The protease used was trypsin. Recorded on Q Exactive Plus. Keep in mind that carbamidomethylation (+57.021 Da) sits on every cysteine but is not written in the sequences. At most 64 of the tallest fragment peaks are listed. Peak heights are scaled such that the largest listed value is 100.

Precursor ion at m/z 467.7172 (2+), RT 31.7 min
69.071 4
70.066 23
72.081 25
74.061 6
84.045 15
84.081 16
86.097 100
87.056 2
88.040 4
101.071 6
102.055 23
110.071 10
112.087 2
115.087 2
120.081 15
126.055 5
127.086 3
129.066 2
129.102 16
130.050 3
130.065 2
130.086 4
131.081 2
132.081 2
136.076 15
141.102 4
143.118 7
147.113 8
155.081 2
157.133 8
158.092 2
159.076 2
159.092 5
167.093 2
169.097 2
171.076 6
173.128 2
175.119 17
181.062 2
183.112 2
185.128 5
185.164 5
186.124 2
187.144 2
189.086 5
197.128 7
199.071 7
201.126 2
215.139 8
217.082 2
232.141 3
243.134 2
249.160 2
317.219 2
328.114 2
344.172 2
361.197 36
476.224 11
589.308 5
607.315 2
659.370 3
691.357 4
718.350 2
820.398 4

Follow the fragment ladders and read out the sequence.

The precursor has m/z 467.7172 and charge 2+, which gives a neutral mass of 933.420 Da.

y ions: C-terminus first, starting mass water plus a proton (19.018):
y1 175.119: +156.101 = R
y2 361.197: +186.078 = W
y3 476.224: +115.027 = D
y4 589.308: +113.084 = L/I
y5 718.350: +129.042 = E
Between the last y ion and the whole peptide (MH+): 216.08 = a gap that could be D + T, or E + S

That gives (216.08 Da)ELDWR; these steps do not settle the rest. I and L are not distinguished.

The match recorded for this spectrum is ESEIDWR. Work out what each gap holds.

ES weighs 216.075, for the gap of 216.08.
The whole peptide comes to 933.419 Da, against 933.420 measured.

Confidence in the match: almost certain
Peak assignments: 175.119 (y1), 361.197 (y2), 476.224 (y3), 589.308 (y4), 718.350 (y5), 217.082 (b2), 158.092 (y1-NH3), 344.172 (y2-NH3), 199.071 (b2-H2O), 328.114 (b3-H2O), 102.055 (a1), 189.086 (a2), 215.139 (internal-EI-CO), 243.134 (internal-EI), 84.045 (imm E-H2O), 86.097 (imm L/I), 88.040 (imm D), 112.087 (imm R-NH3), 159.092 (imm W)